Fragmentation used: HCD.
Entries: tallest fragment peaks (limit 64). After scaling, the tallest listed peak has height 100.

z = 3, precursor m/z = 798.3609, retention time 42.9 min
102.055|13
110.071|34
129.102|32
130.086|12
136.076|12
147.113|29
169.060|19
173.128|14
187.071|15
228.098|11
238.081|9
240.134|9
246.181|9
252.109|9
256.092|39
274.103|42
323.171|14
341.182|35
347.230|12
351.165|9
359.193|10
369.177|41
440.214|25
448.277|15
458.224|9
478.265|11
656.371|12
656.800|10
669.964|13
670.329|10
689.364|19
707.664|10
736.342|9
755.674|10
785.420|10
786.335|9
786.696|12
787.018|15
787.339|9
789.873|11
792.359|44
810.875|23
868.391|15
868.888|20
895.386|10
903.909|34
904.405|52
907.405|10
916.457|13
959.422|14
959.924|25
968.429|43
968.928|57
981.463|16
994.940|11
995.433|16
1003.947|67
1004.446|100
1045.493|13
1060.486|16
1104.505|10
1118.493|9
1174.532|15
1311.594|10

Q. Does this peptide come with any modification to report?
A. No modifications to list.

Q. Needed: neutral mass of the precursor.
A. Subtract 1.00728 from the m/z and multiply the result by 3: 2392.061 Da.

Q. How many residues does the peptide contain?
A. Residues: 22.

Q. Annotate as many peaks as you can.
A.
| m/z | ion |
|---|---|
| 1004.446 | y18²⁺+i |
| 1003.947 | y18²⁺ |
| 968.928 | y17²⁺+i |
| 904.405 | y16²⁺+i |
| 792.359 | prec-H2O³⁺ |
| 968.429 | y17²⁺ |
| 274.103 | b3 |
| 369.177 | b4-H2O |
| 256.092 | b3-H2O |
| 110.071 | Imm-H |
| 903.909 | y16²⁺ |
| 129.102 | y1-H2O |
| 147.113 | y1 |
| 440.214 | b5-H2O |
| 959.924 | y17-NH3²⁺ |
| 810.875 | y14²⁺ |
| 868.888 | y15²⁺+i |
| 169.060 | b2-H2O |
| 1060.486 | y19²⁺ |
| 995.433 | y18-NH3²⁺ |
| 448.277 | y4 |
| 868.391 | y15²⁺ |
| 187.071 | b2 |
| 1174.532 | y10 |
| 959.422 | y17-H2O²⁺ |
| 916.457 | y8 |
| 102.055 | a1 |
| 1045.493 | y9 |
| 130.086 | y1-NH3 |
| 656.371 | y6 |
| 347.230 | y3 |
| 994.940 | y18-H2O²⁺ |
| 895.386 | y16-NH3²⁺ |
| 1311.594 | y11 |
| 785.420 | y7 |
| 736.342 | y20³⁺ |
| 246.181 | y2 |
| 458.224 | b5 |

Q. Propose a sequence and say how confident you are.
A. EGSLAEADHTAHEEMEAHTTVK (very strong, 99%)
Probable second peptide in the scan: KEEEVYEPNPFSK, 2+, precursor 798.39. Ions: y4 478.265, y6 689.364, b7 907.405, y8 981.463, b9 1118.493